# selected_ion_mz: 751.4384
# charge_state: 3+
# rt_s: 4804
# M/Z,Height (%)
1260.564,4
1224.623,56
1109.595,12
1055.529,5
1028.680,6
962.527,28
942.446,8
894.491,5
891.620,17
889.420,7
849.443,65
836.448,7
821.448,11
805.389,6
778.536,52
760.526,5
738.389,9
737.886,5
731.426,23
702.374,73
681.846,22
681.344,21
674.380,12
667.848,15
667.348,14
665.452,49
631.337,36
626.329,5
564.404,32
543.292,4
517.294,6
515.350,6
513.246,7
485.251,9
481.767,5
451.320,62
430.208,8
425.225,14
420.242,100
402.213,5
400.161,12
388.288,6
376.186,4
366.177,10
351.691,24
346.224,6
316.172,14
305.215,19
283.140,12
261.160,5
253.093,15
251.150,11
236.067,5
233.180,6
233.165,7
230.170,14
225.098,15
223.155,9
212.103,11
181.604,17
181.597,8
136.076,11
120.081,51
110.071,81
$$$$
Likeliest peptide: (+304.21)-DPNAFLFDHLLTLK(+304.21), probability 99%
Monoisotopic mass: 2251.2862 Da
Error: +3.2 ppm
Explained intensity: 79%
Bonds covered: 13 of 13
Measured neutral mass: 2251.293 Da
Annotated peaks:
- 110.071: H immonium
- 120.081: F immonium
- 212.103: int. PN
- 223.155: int. HL-CO
- 225.098: int. DH-CO
- 233.165: int. FL-CO
- 251.150: int. HL
- 253.093: int. DH
- 261.160: int. FL
- 283.140: int. PNA
- 305.215: tag ion
- 366.177: int. DHL
- 376.186: int. LFD
- 400.161: int. FDH
- 420.242: b1
- 430.208: int. PNAF
- 451.320: y1
- 513.246: int. LFDH
- 517.294: b2
- 543.292: int. PNAFL
- 564.404: y2
- 631.337: b3
- 665.452: y3
- 674.380: a4
- 681.344: b9++
- 681.846: b9++ isotope
- 702.374: b4
- 737.886: b10++
- 760.526: y4-H2O
- 778.536: y4
- 821.448: a5
- 849.443: b5
- 891.620: y5
- 962.527: b6
- 1028.680: y6
- 1109.595: b7
- 1224.623: b8

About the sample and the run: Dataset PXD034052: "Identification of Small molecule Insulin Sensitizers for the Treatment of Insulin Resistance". Source species: Mus musculus. Proteolytic enzyme: trypsin. Fragmentation by HCD; spectra measured on Orbitrap Eclipse.